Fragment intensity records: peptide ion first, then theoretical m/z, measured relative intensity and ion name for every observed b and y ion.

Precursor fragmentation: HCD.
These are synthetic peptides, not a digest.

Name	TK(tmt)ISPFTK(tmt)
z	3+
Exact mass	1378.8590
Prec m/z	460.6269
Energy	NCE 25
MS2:
• peak_mz = 239.165 RelativeIntensity = 1 ann = y2^2+
• peak_mz = 286.702 RelativeIntensity = 3 ann = b3^2+
• peak_mz = 312.700 RelativeIntensity = 4 ann = y3^2+
• peak_mz = 330.218 RelativeIntensity = 30 ann = b4^2+
• peak_mz = 361.226 RelativeIntensity = 90 ann = y4^2+
• peak_mz = 376.276 RelativeIntensity = 33 ann = y1
• peak_mz = 378.744 RelativeIntensity = 7 ann = b5^2+
• peak_mz = 404.742 RelativeIntensity = 21 ann = y5^2+
• peak_mz = 452.279 RelativeIntensity = 8 ann = b6^2+
• peak_mz = 459.313 RelativeIntensity = 69 ann = b2
• peak_mz = 477.323 RelativeIntensity = 69 ann = y2
• peak_mz = 502.803 RelativeIntensity = 4 ann = b7^2+
• peak_mz = 572.397 RelativeIntensity = 45 ann = b3
• peak_mz = 624.392 RelativeIntensity = 36 ann = y3
• peak_mz = 659.429 RelativeIntensity = 65 ann = b4
• peak_mz = 721.445 RelativeIntensity = 100 ann = y4
• peak_mz = 808.477 RelativeIntensity = 9 ann = y5

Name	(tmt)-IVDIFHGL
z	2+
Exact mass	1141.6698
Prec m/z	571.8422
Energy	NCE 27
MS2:
• peak_mz = 189.123 RelativeIntensity = 2 ann = y2
• peak_mz = 326.182 RelativeIntensity = 52 ann = y3
• peak_mz = 343.254 RelativeIntensity = 4 ann = b1
• peak_mz = 442.323 RelativeIntensity = 2 ann = b2
• peak_mz = 473.251 RelativeIntensity = 6 ann = y4
• peak_mz = 477.784 RelativeIntensity = 100 ann = b6^2+
• peak_mz = 506.295 RelativeIntensity = 64 ann = b7^2+
• peak_mz = 557.350 RelativeIntensity = 36 ann = b3
• peak_mz = 586.335 RelativeIntensity = 15 ann = y5
• peak_mz = 670.434 RelativeIntensity = 21 ann = b4
• peak_mz = 817.502 RelativeIntensity = 63 ann = b5

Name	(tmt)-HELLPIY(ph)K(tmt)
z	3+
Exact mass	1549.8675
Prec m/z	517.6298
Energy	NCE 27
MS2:
• peak_mz = 305.182 RelativeIntensity = 5 ann = b3^2+
• peak_mz = 361.724 RelativeIntensity = 3 ann = b4^2+
• peak_mz = 366.698 RelativeIntensity = 2 ann = y3^2+
• peak_mz = 376.276 RelativeIntensity = 2 ann = y1
• peak_mz = 410.250 RelativeIntensity = 3 ann = b5^2+
• peak_mz = 415.225 RelativeIntensity = 100 ann = y4^2+
• peak_mz = 471.767 RelativeIntensity = 2 ann = y5^2+
• peak_mz = 496.272 RelativeIntensity = 4 ann = b2
• peak_mz = 609.356 RelativeIntensity = 12 ann = b3
• peak_mz = 619.305 RelativeIntensity = 7 ann = y2
• peak_mz = 722.440 RelativeIntensity = 24 ann = b4
• peak_mz = 732.389 RelativeIntensity = 2 ann = y3
• peak_mz = 829.442 RelativeIntensity = 6 ann = y4

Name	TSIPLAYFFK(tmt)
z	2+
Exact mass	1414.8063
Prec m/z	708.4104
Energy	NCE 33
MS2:
• peak_mz = 189.087 RelativeIntensity = 13 ann = b2
• peak_mz = 302.171 RelativeIntensity = 3 ann = b3
• peak_mz = 376.276 RelativeIntensity = 47 ann = y1
• peak_mz = 399.224 RelativeIntensity = 6 ann = b4
• peak_mz = 523.344 RelativeIntensity = 89 ann = y2
• peak_mz = 557.829 RelativeIntensity = 58 ann = y7^2+
• peak_mz = 583.345 RelativeIntensity = 2 ann = b6
• peak_mz = 614.371 RelativeIntensity = 6 ann = y8^2+
• peak_mz = 670.413 RelativeIntensity = 100 ann = y3
• peak_mz = 833.476 RelativeIntensity = 93 ann = y4
• peak_mz = 904.513 RelativeIntensity = 73 ann = y5
• peak_mz = 1017.597 RelativeIntensity = 16 ann = y6
• peak_mz = 1114.650 RelativeIntensity = 53 ann = y7

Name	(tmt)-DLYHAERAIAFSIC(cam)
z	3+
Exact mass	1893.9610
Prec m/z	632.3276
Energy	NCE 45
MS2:
• peak_mz = 179.048 RelativeIntensity = 100 ann = y1
• peak_mz = 292.133 RelativeIntensity = 6 ann = y2
• peak_mz = 345.197 RelativeIntensity = 39 ann = b1
• peak_mz = 379.705 RelativeIntensity = 16 ann = b4^2+
• peak_mz = 415.224 RelativeIntensity = 7 ann = b5^2+
• peak_mz = 458.281 RelativeIntensity = 20 ann = b2
• peak_mz = 479.745 RelativeIntensity = 8 ann = b6^2+
• peak_mz = 557.796 RelativeIntensity = 23 ann = b7^2+
• peak_mz = 593.314 RelativeIntensity = 20 ann = b8^2+
• peak_mz = 621.345 RelativeIntensity = 26 ann = b3
• peak_mz = 649.856 RelativeIntensity = 24 ann = b9^2+
• peak_mz = 685.375 RelativeIntensity = 21 ann = b10^2+
• peak_mz = 758.403 RelativeIntensity = 11 ann = b4
• peak_mz = 758.909 RelativeIntensity = 8 ann = b11^2+
• peak_mz = 802.425 RelativeIntensity = 2 ann = b12^2+
• peak_mz = 829.441 RelativeIntensity = 5 ann = b5
• peak_mz = 937.492 RelativeIntensity = 1 ann = y8
• peak_mz = 958.483 RelativeIntensity = 4 ann = b6
• peak_mz = 1114.584 RelativeIntensity = 1 ann = b7
• peak_mz = 1185.621 RelativeIntensity = 2 ann = b8

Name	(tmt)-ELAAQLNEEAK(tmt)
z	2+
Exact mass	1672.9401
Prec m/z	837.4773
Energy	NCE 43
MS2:
• peak_mz = 359.213 RelativeIntensity = 100 ann = b1
• peak_mz = 376.276 RelativeIntensity = 33 ann = y1
• peak_mz = 447.313 RelativeIntensity = 33 ann = y2
• peak_mz = 472.297 RelativeIntensity = 62 ann = b2
• peak_mz = 543.334 RelativeIntensity = 70 ann = b3
• peak_mz = 576.355 RelativeIntensity = 17 ann = y3
• peak_mz = 614.371 RelativeIntensity = 42 ann = b4
• peak_mz = 705.398 RelativeIntensity = 9 ann = y4
• peak_mz = 742.430 RelativeIntensity = 37 ann = b5
• peak_mz = 819.441 RelativeIntensity = 14 ann = y5
• peak_mz = 855.514 RelativeIntensity = 8 ann = b6
• peak_mz = 932.525 RelativeIntensity = 9 ann = y6
• peak_mz = 969.557 RelativeIntensity = 6 ann = b7
• peak_mz = 1060.584 RelativeIntensity = 4 ann = y7
• peak_mz = 1098.599 RelativeIntensity = 5 ann = b8
• peak_mz = 1131.621 RelativeIntensity = 4 ann = y8
• peak_mz = 1202.658 RelativeIntensity = 3 ann = y9
• peak_mz = 1227.642 RelativeIntensity = 3 ann = b9
• peak_mz = 1298.679 RelativeIntensity = 1 ann = b10
• peak_mz = 1315.742 RelativeIntensity = 3 ann = y10

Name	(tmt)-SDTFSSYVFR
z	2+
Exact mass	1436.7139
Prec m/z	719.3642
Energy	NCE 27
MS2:
• peak_mz = 175.119 RelativeIntensity = 80 ann = y1
• peak_mz = 317.202 RelativeIntensity = 23 ann = b1
• peak_mz = 322.187 RelativeIntensity = 7 ann = y2
• peak_mz = 421.256 RelativeIntensity = 4 ann = y3
• peak_mz = 432.229 RelativeIntensity = 100 ann = b2
• peak_mz = 533.277 RelativeIntensity = 12 ann = b3
• peak_mz = 671.351 RelativeIntensity = 5 ann = y5
• peak_mz = 680.345 RelativeIntensity = 10 ann = b4
• peak_mz = 758.383 RelativeIntensity = 7 ann = y6
• peak_mz = 767.377 RelativeIntensity = 10 ann = b5
• peak_mz = 854.409 RelativeIntensity = 17 ann = b6
• peak_mz = 905.452 RelativeIntensity = 8 ann = y7
• peak_mz = 1006.499 RelativeIntensity = 47 ann = y8
• peak_mz = 1017.473 RelativeIntensity = 26 ann = b7
• peak_mz = 1116.541 RelativeIntensity = 27 ann = b8
• peak_mz = 1121.526 RelativeIntensity = 7 ann = y9
• peak_mz = 1263.609 RelativeIntensity = 18 ann = b9

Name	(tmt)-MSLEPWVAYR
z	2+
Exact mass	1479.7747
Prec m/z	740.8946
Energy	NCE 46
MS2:
• peak_mz = 175.119 RelativeIntensity = 58 ann = y1
• peak_mz = 338.182 RelativeIntensity = 10 ann = y2
• peak_mz = 361.211 RelativeIntensity = 38 ann = b1
• peak_mz = 409.219 RelativeIntensity = 12 ann = y3
• peak_mz = 448.243 RelativeIntensity = 65 ann = b2
• peak_mz = 508.288 RelativeIntensity = 7 ann = y4
• peak_mz = 561.327 RelativeIntensity = 45 ann = b3
• peak_mz = 690.369 RelativeIntensity = 100 ann = b4
• peak_mz = 694.367 RelativeIntensity = 3 ann = y5
• peak_mz = 787.422 RelativeIntensity = 16 ann = b5
• peak_mz = 791.420 RelativeIntensity = 35 ann = y6
• peak_mz = 920.462 RelativeIntensity = 1 ann = y7
• peak_mz = 973.501 RelativeIntensity = 6 ann = b6
• peak_mz = 1033.547 RelativeIntensity = 2 ann = y8
• peak_mz = 1120.579 RelativeIntensity = 3 ann = y9
• peak_mz = 1306.670 RelativeIntensity = 1 ann = b9